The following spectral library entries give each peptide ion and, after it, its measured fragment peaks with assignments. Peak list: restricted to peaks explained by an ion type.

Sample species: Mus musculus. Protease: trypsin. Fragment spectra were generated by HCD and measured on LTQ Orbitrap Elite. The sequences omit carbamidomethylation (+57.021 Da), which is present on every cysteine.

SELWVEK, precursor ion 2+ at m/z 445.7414
129.104  233 y1-18
130.088  91 y1-17
147.115  238 y1
159.094  168 imm W
189.089  999 a2
217.085  679 b2
258.145  274 y2-18
276.159  381 y2
312.159  32 b3-18
330.171  58 b3
375.229  477 y3
399.245  84 int(LWV)
411.209  38 int(ELW-18)
415.201  52 int(WVE)
429.221  30 int(ELW)
561.310  398 y4
674.396  568 y5
785.426  40 y6-18
803.436  41 y6
Probability: 90%